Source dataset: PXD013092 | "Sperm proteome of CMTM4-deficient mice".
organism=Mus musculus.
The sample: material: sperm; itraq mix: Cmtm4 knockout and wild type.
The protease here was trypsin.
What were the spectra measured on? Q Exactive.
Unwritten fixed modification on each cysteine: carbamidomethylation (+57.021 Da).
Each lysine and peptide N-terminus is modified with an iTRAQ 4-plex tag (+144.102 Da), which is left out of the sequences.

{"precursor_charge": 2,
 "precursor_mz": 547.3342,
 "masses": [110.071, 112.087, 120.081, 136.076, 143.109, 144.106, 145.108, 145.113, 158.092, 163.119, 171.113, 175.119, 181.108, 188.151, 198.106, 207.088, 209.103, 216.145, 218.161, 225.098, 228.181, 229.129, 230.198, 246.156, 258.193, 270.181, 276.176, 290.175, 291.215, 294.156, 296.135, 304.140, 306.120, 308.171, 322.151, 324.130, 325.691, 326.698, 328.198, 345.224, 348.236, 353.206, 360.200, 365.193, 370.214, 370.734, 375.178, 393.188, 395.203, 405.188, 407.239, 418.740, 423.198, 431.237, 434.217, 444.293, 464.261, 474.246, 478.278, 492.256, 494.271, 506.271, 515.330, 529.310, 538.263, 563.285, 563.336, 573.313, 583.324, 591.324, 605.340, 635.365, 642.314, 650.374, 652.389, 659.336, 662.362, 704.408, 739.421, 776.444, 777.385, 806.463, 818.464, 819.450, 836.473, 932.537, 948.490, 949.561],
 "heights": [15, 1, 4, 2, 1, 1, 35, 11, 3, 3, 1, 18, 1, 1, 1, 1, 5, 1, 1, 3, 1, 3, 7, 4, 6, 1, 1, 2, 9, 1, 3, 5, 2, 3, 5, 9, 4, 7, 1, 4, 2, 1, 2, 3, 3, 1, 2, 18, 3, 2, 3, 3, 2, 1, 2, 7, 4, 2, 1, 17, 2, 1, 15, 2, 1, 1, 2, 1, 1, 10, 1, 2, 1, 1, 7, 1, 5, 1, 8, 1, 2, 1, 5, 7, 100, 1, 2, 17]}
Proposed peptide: IPSHAVVAR (almost certain)
Matched intensity: 74%
Labelled peaks:
110.07: imm H
112.09: imm R-NH3
145.11: intact tag
158.09: y(1)-NH3
171.11: int(AV)
175.12: y(1)
181.11: int(HA-CO)
207.09: int(SH-H2O)
209.10: int(HA)
225.10: int(SH)
229.13: y(2)-NH3
230.20: a(1)
246.16: y(2)
258.19: b(1)
270.18: int(AVV)
290.18: b(4)++
296.14: int(SHA)
304.14: int(PSH-H2O)
308.17: int(HAV)
322.15: int(PSH)
325.69: b(5)++
326.70: y(6)++
328.20: y(3)-NH3
345.22: y(3)
370.21: y(7)++
393.19: int(PSHA)
395.20: int(SHAV)
407.24: int(HAVV)
418.74: y(8)++
444.29: y(4)
492.26: int(PSHAV)
515.33: y(5)
591.32: int(PSHAVV)
635.37: y(6)-NH3
650.37: b(5)
652.39: y(6)
739.42: y(7)
818.46: y(8)-H2O
819.45: y(8)-NH3
836.47: y(8)